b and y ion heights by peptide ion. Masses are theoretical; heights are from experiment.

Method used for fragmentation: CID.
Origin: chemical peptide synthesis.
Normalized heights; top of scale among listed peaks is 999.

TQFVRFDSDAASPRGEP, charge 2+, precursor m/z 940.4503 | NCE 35
377.182|10 [b3]
458.236|17 [y4]
476.250|2 [b4]
491.243|4 [b8++]
555.289|60 [y5]
632.352|52 [b5]
642.321|79 [y6]
713.358|46 [y7]
752.363|29 [y14++]
779.420|34 [b6]
784.395|999 [y8]
789.887|176 [b14++]
818.397|78 [b15++]
825.897|42 [y15++]
882.919|907 [b16++]
894.447|612 [b7]
899.422|40 [y9]
981.479|16 [b8]
986.454|515 [y10]
1096.506|812 [b9]
1101.481|48 [y11]
1167.543|37 [b10]
1238.580|74 [b11]
1248.549|50 [y12]
1325.612|85 [b12]
1404.650|3 [y13]
1422.665|6 [b13]
1635.787|4 [b15]

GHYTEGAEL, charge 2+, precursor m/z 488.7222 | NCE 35
195.088|7 [b2]
230.103|2 [b4++]
261.145|149 [y2]
323.135|1 [b6++]
332.182|15 [y3]
358.654|106 [b7++]
389.203|61 [y4]
423.175|758 [b8++]
459.199|53 [b4]
460.211|42 [y8++]
518.246|34 [y5]
588.241|84 [b5]
619.293|14 [y6]
645.263|31 [b6]
716.300|571 [b7]
782.357|11 [y7]
845.342|999 [b8]

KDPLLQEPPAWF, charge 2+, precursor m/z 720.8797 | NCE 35
244.129|19 [b2]
341.182|1 [b3]
348.208|1 [b6++]
352.166|107 [y2]
423.203|4 [y3]
454.266|51 [b4]
461.256|3 [b8++]
509.782|21 [b9++]
520.255|29 [y4]
545.301|23 [b10++]
567.350|195 [b5]
617.308|529 [y5]
638.340|999 [b11++]
695.409|230 [b6]
746.351|76 [y6]
824.451|553 [b7]
874.409|110 [y7]
921.504|32 [b8]
987.493|63 [y8]
1018.557|27 [b9]
1089.594|339 [b10]
1100.578|2 [y9]
1197.630|59 [y10]
1275.673|22 [b11]
1312.657|1 [y11]

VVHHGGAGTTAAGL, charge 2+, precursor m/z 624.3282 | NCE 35
189.123|10 [y2]
199.144|2 [b2]
260.160|31 [y3]
331.198|16 [y4]
336.203|13 [b3]
358.185|2 [b8++]
408.709|4 [b9++]
432.245|27 [y5]
456.730|3 [y11++]
459.233|51 [b10++]
473.262|35 [b4]
494.752|271 [b11++]
525.260|59 [y12++]
530.270|999 [b12++]
530.283|999 [b5]
533.293|9 [y6]
558.781|614 [b13++]
574.794|13 [y13++]
587.305|15 [b6]
590.314|17 [y7]
658.342|34 [b7]
661.352|7 [y8]
715.363|16 [b8]
718.373|6 [y9]
775.394|21 [y10]
816.411|37 [b9]
912.453|19 [y11]
917.459|33 [b10]
988.496|108 [b11]
1049.512|15 [y12]
1059.533|28 [b12]
1116.554|11 [b13]
1148.581|1 [y13]

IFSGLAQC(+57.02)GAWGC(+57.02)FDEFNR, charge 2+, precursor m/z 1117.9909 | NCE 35
348.192|3 [b3]
405.213|14 [b4]
436.230|72 [y3]
518.297|26 [b5]
565.273|130 [y4]
589.334|48 [b6]
615.753|7 [y9++]
651.272|2 [y10++]
679.783|5 [y11++]
680.300|121 [y5]
717.393|60 [b7]
759.798|10 [y12++]
823.827|38 [y13++]
827.368|163 [y6]
859.346|92 [y14++]
877.424|76 [b8]
915.888|20 [y15++]
934.445|33 [b9]
944.399|66 [y16++]
987.915|467 [y17++]
1005.482|189 [b10]
1044.420|999 [y8]
1061.449|65 [y18++]
1191.562|255 [b11]
1230.500|626 [y9]
1248.583|55 [b12]
1301.537|111 [y10]
1358.558|387 [y11]
1408.614|67 [b13]
1518.589|371 [y12]
1555.682|50 [b14]
1646.647|200 [y13]
1670.709|62 [b15]
1717.685|190 [y14]
1799.752|54 [b16]
1830.769|6 [y15]
1887.790|11 [y16]
1946.820|36 [b17]
1974.822|14 [y17]

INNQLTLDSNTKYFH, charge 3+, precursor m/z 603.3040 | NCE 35
228.134|59 [b2]
303.145|9 [y2]
342.177|22 [b3]
348.179|3 [y5++]
405.201|10 [y6++]
448.717|136 [y7++]
466.208|18 [y3]
470.236|41 [b4]
506.230|88 [y8++]
562.772|107 [y9++]
583.320|35 [b5]
594.303|13 [y4]
613.296|232 [y10++]
669.838|239 [y11++]
671.852|7 [b12++]
684.367|6 [b6]
695.351|14 [y5]
733.867|171 [y12++]
753.383|2 [b13++]
790.889|999 [y13++]
797.452|6 [b7]
809.394|14 [y6]
826.918|4 [b14++]
847.910|477 [y14++]
896.426|21 [y7]
912.479|9 [b8]
999.511|1 [b9]
1011.453|17 [y8]
1113.553|1 [b10]
1124.537|4 [y9]
1214.601|1 [b11]
1225.585|6 [y10]
1338.669|1 [y11]
1342.696|1 [b12]

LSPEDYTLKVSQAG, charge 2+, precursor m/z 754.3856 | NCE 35
275.135|8 [y3]
298.176|1 [b3]
362.167|15 [y4]
402.235|1 [y8++]
427.219|6 [b4]
461.235|16 [y5]
524.271|13 [b9++]
541.280|3 [y10++]
542.246|20 [b5]
589.330|80 [y6]
617.322|30 [b11++]
654.328|999 [y12++]
681.351|54 [b12++]
697.844|37 [y13++]
702.414|56 [y7]
705.309|39 [b6]
716.870|84 [b13++]
803.462|50 [y8]
806.357|20 [b7]
919.441|46 [b8]
966.525|52 [y9]
1047.536|24 [b9]
1081.552|30 [y10]
1146.604|51 [b10]
1210.595|7 [y11]
1233.636|31 [b11]
1307.648|15 [y12]
1361.695|4 [b12]
1394.680|1 [y13]

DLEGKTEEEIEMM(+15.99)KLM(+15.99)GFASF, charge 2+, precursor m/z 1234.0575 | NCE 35
358.161|9 [b3]
415.182|61 [b4]
471.224|21 [y4]
528.245|41 [y5]
543.277|117 [b5]
637.293|28 [b11++]
644.325|134 [b6]
662.293|11 [y11++]
675.281|188 [y6]
718.835|4 [y12++]
773.368|189 [b7]
776.331|41 [b13++]
783.356|48 [y13++]
788.365|114 [y7]
840.379|34 [b14++]
896.921|68 [b15++]
902.410|346 [b8]
912.399|61 [y15++]
916.460|446 [y8]
970.438|334 [b16++]
998.949|47 [b17++]
1026.970|195 [y17++]
1031.453|409 [b9]
1055.481|422 [y18++]
1063.495|560 [y9]
1072.483|156 [b18++]
1108.002|396 [b19++]
1120.002|765 [y19++]
1144.537|999 [b10]
1151.518|879 [b20++]
1194.536|736 [y10]
1273.579|506 [b11]
1323.578|635 [y11]
1404.620|586 [b12]
1436.662|263 [y12]
1551.655|252 [b13]
1565.705|222 [y13]
1679.750|174 [b14]
1694.747|204 [y14]
1792.834|201 [b15]
1823.790|103 [y15]
1924.838|204 [y16]
1939.870|101 [b16]

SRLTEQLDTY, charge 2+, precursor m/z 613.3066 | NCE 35
182.081|42 [y1]
244.140|23 [b2]
283.129|184 [y2]
294.161|1 [b5++]
357.224|20 [b3]
358.190|6 [b6++]
398.156|69 [y3]
414.732|22 [b7++]
458.272|82 [b4]
472.246|43 [b8++]
511.240|52 [y4]
522.770|999 [b9++]
587.315|150 [b5]
639.298|66 [y5]
715.373|200 [b6]
768.341|30 [y6]
828.457|408 [b7]
869.389|11 [y7]
943.484|326 [b8]
982.473|28 [y8]
1044.532|227 [b9]
1138.574|1 [y9]

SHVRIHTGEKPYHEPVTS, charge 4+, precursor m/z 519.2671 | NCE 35
160.761|1 [b4+++]
198.455|1 [b5+++]
207.098|71 [y2]
225.098|14 [b2]
240.638|1 [b4++]
244.142|1 [b6+++]
296.831|1 [b8+++]
297.180|1 [b5++]
306.166|1 [y3]
324.167|2 [b3]
335.164|1 [y6++]
353.182|1 [y9+++]
365.709|10 [b6++]
382.544|1 [b10+++]
396.196|2 [y10+++]
403.219|10 [y4]
414.895|3 [b11+++]
415.203|3 [y11+++]
416.233|9 [b7++]
416.695|9 [y7++]
444.744|5 [b8++]
465.222|6 [y8++]
480.268|3 [b4]
494.572|9 [y13+++]
509.265|25 [b9++]
514.936|1 [b13+++]
529.269|2 [y9++]
532.261|2 [y5]
532.267|2 [y14+++]
573.312|9 [b10++]
584.301|9 [y15+++]
590.301|46 [b15+++]
593.352|3 [b5]
617.323|116 [y16+++]
622.301|11 [y11++]
623.324|961 [b16+++]
657.006|999 [b17+++]
663.010|26 [y17+++]
672.825|17 [y12++]
703.370|3 [b12++]
730.411|5 [b6]
741.355|1 [y13++]
771.900|13 [b13++]
797.897|1 [y14++]
831.458|1 [b7]
832.384|1 [y7]
836.421|50 [b14++]
888.480|1 [b8]
925.481|1 [y16++]
929.436|1 [y8]
934.482|1 [b16++]
1017.522|1 [b9]
1145.617|1 [b10]